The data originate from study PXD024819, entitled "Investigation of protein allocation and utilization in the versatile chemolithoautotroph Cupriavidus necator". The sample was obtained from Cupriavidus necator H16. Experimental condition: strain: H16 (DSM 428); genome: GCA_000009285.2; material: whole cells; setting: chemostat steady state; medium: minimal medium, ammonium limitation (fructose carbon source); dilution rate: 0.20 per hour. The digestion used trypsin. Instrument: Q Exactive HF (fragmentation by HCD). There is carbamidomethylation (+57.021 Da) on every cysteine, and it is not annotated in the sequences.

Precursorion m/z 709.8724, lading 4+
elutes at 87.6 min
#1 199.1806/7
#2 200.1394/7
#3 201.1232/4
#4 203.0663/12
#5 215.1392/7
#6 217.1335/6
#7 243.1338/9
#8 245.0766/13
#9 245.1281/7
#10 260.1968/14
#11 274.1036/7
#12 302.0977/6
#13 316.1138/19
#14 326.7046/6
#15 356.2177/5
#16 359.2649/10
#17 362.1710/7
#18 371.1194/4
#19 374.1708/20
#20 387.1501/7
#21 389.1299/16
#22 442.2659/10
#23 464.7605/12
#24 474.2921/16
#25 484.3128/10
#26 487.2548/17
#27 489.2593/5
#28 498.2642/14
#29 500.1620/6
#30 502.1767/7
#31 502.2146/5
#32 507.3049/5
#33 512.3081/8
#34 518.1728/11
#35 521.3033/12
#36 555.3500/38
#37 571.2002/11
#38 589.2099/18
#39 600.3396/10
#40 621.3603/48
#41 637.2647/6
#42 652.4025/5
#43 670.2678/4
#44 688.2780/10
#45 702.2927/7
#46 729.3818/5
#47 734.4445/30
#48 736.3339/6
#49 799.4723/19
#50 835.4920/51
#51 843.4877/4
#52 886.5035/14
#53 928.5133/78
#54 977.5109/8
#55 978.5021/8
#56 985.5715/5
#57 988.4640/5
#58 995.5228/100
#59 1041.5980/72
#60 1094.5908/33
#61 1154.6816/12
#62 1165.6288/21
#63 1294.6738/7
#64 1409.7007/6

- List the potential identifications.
  AKLELPFELISDADEAVCTLFDVIK
Probability: 99%
Alternative assignments: none found

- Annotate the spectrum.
  260.1968: y2; 359.2649: y3; 474.2921: y4; 621.3603: y5; 734.4445: y6; 835.4920: y7; 995.5228: y8; 498.2642: y8^2; 1094.5908: y9; 1165.6288: y10; 1294.6738: y11; 1409.7007: y12; 200.1394: b2; 442.2659: b4; 555.3500: b5; 652.4025: b6; 326.7046: b6^2; 799.4723: b7; 928.5133: b8; 464.7605: b8^2; 1041.5980: b9; 521.3033: b9^2; 1154.6816: b10; 977.5109: y8-H2O; 978.5021: y8-NH3; 489.2593: y8-H2O^2; 201.1232: int(IS); 203.0663: int(SD); 215.1392: int(TL); 217.1335: int(PF-CO); 243.1338: int(LE); 245.0766: int(DE); 245.1281: int(PF); 274.1036: int(SDA); 302.0977: int(DAD); 316.1138: int(ADE); 356.2177: int(LEL); 362.1710: int(FDV); 374.1708: int(PFE); 387.1501: int(ADEA); 389.1299: int(SDAD); 484.3128: int(KLEL); 487.2548: int(ELPF); 600.3396: int(PFELI)